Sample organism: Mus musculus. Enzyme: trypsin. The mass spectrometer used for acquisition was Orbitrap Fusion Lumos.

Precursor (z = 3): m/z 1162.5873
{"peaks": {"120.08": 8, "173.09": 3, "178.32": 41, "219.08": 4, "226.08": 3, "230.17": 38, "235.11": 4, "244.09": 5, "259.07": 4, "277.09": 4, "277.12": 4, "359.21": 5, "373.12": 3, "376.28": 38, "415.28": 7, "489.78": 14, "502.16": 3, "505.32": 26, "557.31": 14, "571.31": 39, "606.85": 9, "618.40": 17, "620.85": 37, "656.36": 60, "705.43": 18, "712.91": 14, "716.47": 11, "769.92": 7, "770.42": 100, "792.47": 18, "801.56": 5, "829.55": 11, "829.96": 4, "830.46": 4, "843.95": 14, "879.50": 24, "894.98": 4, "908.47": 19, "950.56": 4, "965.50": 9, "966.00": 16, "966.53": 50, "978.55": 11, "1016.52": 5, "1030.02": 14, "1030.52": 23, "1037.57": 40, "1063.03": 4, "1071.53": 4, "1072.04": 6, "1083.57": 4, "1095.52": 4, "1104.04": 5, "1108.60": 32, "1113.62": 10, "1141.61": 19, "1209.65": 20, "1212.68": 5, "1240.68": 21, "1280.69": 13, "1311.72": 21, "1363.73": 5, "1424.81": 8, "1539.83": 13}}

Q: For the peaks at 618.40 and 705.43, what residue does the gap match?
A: Measured gap 87.03 versus residue mass 87.03: a match to serine (S).

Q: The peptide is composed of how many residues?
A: A total of 25 residues.

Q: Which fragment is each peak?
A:
- 770.42: b9++
- 656.36: b7++
- 966.53: y7+
- 1037.57: y8+
- 571.31: b5++
- 376.28: y1+
- 230.17: whole tag
- 620.85: b6++
- 1108.60: y9+
- 505.32: y2+
- 879.50: y6+
- 1030.52: b13++ 13C
- 1240.68: b6+
- 1311.72: b7+
- 1209.65: y10+
- 908.47: b11++
- 1141.61: b5+
- 792.47: y5+
- 705.43: y4+
- 618.40: y3+
- 966.00: b12++ 13C
- 489.78: b4++
- 843.95: b10++
- 712.91: b8++
- 1030.02: b13++
- 1539.83: b9+
- 1280.69: y11+
- 829.55: b3+
- 978.55: b4+
- 716.47: b2+
- 1113.62: a5+
- 965.50: b12++
- 120.08: imm(F)
- 1424.81: b8+
- 415.28: b3++
- 244.09: EN internal
- 1212.68: a6+
- 359.21: b1+
- 1363.73: y12-CH4SO+
- 801.56: a3+
- 259.07: EM(+15.99)-H2O internal
- 277.12: FE internal
- 219.08: M(+15.99)A internal
- 277.09: EM(+15.99) internal
- 950.56: a4+
- 226.08: EN-H2O internal
- 173.09: AT internal

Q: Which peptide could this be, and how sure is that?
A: (+229.16)-EK(+229.16)LC(+45.99)YVALDFENEM(+15.99)ATAASSSSLEK(+229.16)
Posterior probability: 99%

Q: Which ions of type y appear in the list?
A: y1, y2, y3, y4, y5, y6, y7, y8, y9, y10 and y11.

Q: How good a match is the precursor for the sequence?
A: The m/z calculates to 1162.5868, so the error is +0.5 ppm.

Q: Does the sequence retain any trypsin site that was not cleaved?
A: 1 skipped, after K2.

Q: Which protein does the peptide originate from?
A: Actin, alpha skeletal muscle (Acta1, P68134), residues 216 to 240 (shared; other genes: 4).